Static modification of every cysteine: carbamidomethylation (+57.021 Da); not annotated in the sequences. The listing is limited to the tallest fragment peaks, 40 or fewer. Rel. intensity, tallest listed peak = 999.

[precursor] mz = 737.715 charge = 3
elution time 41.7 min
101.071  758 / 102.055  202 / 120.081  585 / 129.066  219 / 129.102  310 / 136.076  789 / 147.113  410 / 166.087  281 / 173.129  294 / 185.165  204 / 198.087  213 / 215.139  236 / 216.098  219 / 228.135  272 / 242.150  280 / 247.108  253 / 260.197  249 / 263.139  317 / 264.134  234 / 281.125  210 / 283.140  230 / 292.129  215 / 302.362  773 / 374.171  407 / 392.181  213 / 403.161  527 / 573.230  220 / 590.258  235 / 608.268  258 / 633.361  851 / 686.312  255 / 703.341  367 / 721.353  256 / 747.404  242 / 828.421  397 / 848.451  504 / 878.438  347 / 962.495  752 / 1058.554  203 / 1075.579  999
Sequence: QYQSTIQSTVINTNPFEIK 0.99
Chemical formula: C98H155N25O33
Calculated monoisotopic mass: 2210.1219 Da
Share of listed intensity explained: 72%
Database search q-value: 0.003
Marked peaks:
101.071  758 = a1 / 102.055  202 = immonium E / 120.081  585 = immonium F / 129.066  219 = unassigned / 129.102  310 = y1-H2O / 136.076  789 = immonium Y / 147.113  410 = y1 / 166.087  281 = unassigned / 173.129  294 = unassigned / 185.165  204 = unassigned / 198.087  213 = internal QS-H2O / 215.139  236 = internal TI / 216.098  219 = internal QS / 228.135  272 = internal IN / 242.150  280 = internal IQ / 247.108  253 = unassigned / 260.197  249 = y2 / 263.139  317 = unassigned / 264.134  234 = a2 / 281.125  210 = unassigned / 283.140  230 = unassigned / 292.129  215 = b2 / 302.362  773 = unassigned / 374.171  407 = internal PFE / 392.181  213 = unassigned / 403.161  527 = b3-NH3 / 573.230  220 = unassigned / 590.258  235 = b5-H2O / 608.268  258 = b5 / 633.361  851 = y5 / 686.312  255 = unassigned / 703.341  367 = b6-H2O / 721.353  256 = b6 / 747.404  242 = y6 / 828.421  397 = unassigned / 848.451  504 = y7 / 878.438  347 = unassigned / 962.495  752 = y8 / 1058.554  203 = y9-NH3 / 1075.579  999 = y9

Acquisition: Sample source (organism): Legionella pneumophila. Proteins were cut into peptides with trypsin. Spectra were acquired by HCD fragmentation; the instrument was Q Exactive.